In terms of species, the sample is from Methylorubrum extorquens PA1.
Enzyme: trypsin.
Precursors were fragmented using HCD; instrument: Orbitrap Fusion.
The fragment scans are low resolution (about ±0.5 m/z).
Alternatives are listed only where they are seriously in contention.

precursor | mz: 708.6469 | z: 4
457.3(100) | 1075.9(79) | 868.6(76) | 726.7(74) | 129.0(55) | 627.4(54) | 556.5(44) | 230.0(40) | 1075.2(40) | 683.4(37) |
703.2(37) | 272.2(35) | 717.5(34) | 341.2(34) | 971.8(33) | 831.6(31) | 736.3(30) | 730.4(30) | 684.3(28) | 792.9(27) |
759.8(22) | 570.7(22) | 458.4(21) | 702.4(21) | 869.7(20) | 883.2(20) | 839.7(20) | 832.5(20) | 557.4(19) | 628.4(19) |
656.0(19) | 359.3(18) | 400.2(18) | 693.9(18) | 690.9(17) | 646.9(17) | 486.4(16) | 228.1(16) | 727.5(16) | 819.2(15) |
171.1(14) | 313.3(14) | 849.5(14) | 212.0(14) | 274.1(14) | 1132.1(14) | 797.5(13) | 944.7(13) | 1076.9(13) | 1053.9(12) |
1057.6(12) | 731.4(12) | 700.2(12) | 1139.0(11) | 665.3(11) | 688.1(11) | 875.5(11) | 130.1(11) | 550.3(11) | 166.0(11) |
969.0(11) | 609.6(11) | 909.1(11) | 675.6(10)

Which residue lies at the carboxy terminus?
Arginine (R)

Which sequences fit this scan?
TKGGIIIPDTAKEKPQEGEIVAVGPGAR - 99%

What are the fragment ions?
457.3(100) y5 or b5 | 1075.9(79) unassigned | 868.6(76) y26 3+ | 726.7(74) y8 | 129.0(55) unassigned | 627.4(54) y7 | 556.5(44) y6 | 230.0(40) b2 | 1075.2(40) y21 2+ | 683.4(37) b7 |
703.2(37) unassigned | 272.2(35) unassigned | 717.5(34) y21 3+ | 341.2(34) unassigned | 971.8(33) unassigned | 831.6(31) unassigned | 736.3(30) unassigned | 730.4(30) unassigned | 684.3(28) unassigned | 792.9(27) b23 3+ or y23 3+ |
759.8(22) b22 3+ | 570.7(22) unassigned | 458.4(21) unassigned | 702.4(21) unassigned | 869.7(20) unassigned | 883.2(20) y17 2+ | 839.7(20) y9 or b16 2+ | 832.5(20) unassigned | 557.4(19) y6 M+1 | 628.4(19) y7 M+1 |
656.0(19) unassigned | 359.3(18) unassigned | 400.2(18) y4 | 693.9(18) unassigned | 690.9(17) unassigned | 646.9(17) unassigned | 486.4(16) unassigned | 228.1(16) y2-H2O | 727.5(16) y8 M+1 | 819.2(15) y16 2+ |
171.1(14) unassigned | 313.3(14) unassigned | 849.5(14) y25 3+ | 212.0(14) unassigned | 274.1(14) unassigned | 1132.1(14) y22 2+ | 797.5(13) unassigned | 944.7(13) unassigned | 1076.9(13) unassigned | 1053.9(12) b20 2+ |
1057.6(12) unassigned | 731.4(12) unassigned | 700.2(12) unassigned | 1139.0(11) b22 2+ | 665.3(11) unassigned | 688.1(11) unassigned | 875.5(11) unassigned | 130.1(11) unassigned | 550.3(11) unassigned | 166.0(11) unassigned |
969.0(11) y19 2+ | 609.6(11) unassigned | 909.1(11) unassigned | 675.6(10) unassigned

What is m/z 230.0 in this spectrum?
Peak at m/z 230.0, assigned b2: the first 2 residues (TK), charge 1+.